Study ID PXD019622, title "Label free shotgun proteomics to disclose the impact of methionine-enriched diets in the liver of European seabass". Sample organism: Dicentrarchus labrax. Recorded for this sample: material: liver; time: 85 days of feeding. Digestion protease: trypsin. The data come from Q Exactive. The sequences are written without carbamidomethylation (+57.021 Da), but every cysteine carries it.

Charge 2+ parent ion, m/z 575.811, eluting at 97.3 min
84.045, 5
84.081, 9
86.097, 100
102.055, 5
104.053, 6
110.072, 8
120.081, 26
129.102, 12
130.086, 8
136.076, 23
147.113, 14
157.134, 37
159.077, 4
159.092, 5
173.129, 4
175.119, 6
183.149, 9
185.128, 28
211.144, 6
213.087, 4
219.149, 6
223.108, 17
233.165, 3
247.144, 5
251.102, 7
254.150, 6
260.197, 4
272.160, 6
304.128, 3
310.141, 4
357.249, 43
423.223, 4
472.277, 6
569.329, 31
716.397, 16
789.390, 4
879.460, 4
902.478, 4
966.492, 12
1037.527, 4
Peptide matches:
* LASYFPDPLK | 0.99
Modifications: none | Formula: C56H83N11O15 | Cleavages seen: 9 of 9 | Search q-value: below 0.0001 | Protein match: Alanine--glyoxylate aminotransferase 2, mitochondrial (LOC127370292, A0A8C4HAX1) | Position in protein: 158-167 | Observed mass: 1149.607 Da | Residues the ladder does not order: none
Assigned peaks:
84.045, 5 ?
84.081, 9 immonium K-NH3
86.097, 100 immonium L/I
102.055, 5 ?
104.053, 6 ?
110.072, 8 ?
120.081, 26 immonium F
129.102, 12 y1-H2O
130.086, 8 y1-NH3
136.076, 23 immonium Y
147.113, 14 y1
157.134, 37 a2
159.077, 4 internal AS
159.092, 5 ?
173.129, 4 ?
175.119, 6 ?
183.149, 9 internal PL-CO
185.128, 28 b2
211.144, 6 internal PL
213.087, 4 internal PD
219.149, 6 ?
223.108, 17 internal SY-CO
233.165, 3 ?
247.144, 5 ?
251.102, 7 internal SY
254.150, 6 b3-H2O
260.197, 4 y2
272.160, 6 b3
304.128, 3 ?
310.141, 4 internal PDP
357.249, 43 y3
423.223, 4 internal PDPL
472.277, 6 y4
569.329, 31 y5
716.397, 16 y6
789.390, 4 ?
879.460, 4 y7
902.478, 4 ?
966.492, 12 y8
1037.527, 4 y9